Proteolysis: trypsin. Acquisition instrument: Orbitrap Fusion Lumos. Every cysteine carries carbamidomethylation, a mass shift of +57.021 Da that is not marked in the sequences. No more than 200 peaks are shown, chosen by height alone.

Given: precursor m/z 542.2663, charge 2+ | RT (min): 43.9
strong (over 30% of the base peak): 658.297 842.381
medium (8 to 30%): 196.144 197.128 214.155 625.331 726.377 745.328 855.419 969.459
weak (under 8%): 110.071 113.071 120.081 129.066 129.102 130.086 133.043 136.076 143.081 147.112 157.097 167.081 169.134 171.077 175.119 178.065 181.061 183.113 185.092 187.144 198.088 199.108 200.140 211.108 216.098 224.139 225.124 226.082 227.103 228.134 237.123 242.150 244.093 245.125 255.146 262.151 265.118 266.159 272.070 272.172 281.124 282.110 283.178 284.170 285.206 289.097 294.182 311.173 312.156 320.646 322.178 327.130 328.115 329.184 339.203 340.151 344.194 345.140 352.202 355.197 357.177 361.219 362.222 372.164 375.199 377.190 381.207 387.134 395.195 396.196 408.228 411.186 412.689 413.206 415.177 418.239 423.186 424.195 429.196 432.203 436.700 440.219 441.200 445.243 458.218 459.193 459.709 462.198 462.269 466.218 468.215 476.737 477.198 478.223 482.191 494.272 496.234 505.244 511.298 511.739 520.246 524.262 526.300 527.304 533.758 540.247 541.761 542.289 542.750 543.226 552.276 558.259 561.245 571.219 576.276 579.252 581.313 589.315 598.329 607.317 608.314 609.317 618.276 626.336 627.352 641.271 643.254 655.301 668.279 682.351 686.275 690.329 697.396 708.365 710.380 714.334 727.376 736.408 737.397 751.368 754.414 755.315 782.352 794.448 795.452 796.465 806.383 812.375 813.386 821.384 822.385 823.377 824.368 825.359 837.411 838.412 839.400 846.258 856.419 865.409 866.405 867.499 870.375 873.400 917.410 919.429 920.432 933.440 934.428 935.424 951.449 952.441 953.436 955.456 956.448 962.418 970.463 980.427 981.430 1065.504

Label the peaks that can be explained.
175.119	y1
272.172	y2
432.203	y3
561.245	y4
281.124	y4²⁺
658.297	y5
745.328	y6
842.381	y7
242.150	b2
339.203	b3
255.146	y2-NH3
415.177	y3-NH3
641.271	y5-NH3
320.646	y5-H2O²⁺
824.368	y7-H2O
825.359	y7-NH3
412.689	y7-H2O²⁺
224.139	b2-H2O
225.124	b2-NH3
322.178	b3-NH3
408.228	b4-H2O
214.155	a2
533.758	precursor-NH3²⁺
157.097	int PS-CO
167.081	int PS-H2O
185.092	int PS
199.108	int PE-CO
227.103	int PE
387.134	int PEC
411.186	int PSPE
571.219	int PSPEC
133.043	imm C(cam)

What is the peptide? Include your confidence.
QLPSPECPR
ID confidence: high
Alternative assignments: none
Another precursor seems to contribute: LNETYTVSR [z=2] - b2 228.134, y2 262.151, b3 357.177, y3 361.219, y4 462.269, y5 625.331, y6 726.377, y7 855.419, y8 969.459